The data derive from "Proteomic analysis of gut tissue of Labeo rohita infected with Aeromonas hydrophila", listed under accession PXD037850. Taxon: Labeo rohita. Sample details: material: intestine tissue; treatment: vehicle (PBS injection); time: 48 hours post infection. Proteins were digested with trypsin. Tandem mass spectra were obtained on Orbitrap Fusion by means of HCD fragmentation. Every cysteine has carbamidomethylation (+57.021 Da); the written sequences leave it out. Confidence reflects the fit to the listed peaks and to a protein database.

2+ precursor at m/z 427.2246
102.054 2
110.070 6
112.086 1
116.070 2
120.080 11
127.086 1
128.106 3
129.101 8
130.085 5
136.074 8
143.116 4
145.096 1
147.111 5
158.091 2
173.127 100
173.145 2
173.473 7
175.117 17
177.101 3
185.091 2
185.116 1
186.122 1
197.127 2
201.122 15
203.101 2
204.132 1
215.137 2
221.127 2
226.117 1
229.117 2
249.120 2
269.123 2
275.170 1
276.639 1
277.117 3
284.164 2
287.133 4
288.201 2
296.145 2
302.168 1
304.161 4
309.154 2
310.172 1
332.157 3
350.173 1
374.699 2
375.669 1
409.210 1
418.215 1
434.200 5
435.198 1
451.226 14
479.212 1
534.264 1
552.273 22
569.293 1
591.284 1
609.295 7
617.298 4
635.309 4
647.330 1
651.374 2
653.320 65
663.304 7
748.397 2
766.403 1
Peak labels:
102.054: imm E
112.086: imm R-NH3
120.080: imm F
158.091: y1-NH3
173.127: a2
175.117: y1
185.091: internal-TT-H2O
197.127: internal-LT-H2O
201.122: b2
203.101: internal-TT
215.137: internal-LT
221.127: internal-TF-CO
249.120: internal-TF
276.639: y4++
277.117: internal-FE
287.133: y2-NH3
302.168: b3
304.161: y2
374.699: y6-H2O++
418.215: precursor-H2O++
434.200: y3-NH3
451.226: y3
479.212: internal-TTFE
534.264: y4-H2O
552.273: y4
635.309: y5-H2O
653.320: y5
748.397: y6-H2O
766.403: y6
Shortlist:
- SLTTFER - very strong
Elemental formula: C37H60N10O13; Calculated mass: 852.4341 Da; Matched intensity: 74%; Bond coverage: 6 of 6; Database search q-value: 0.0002; Neutral mass: 852.435 Da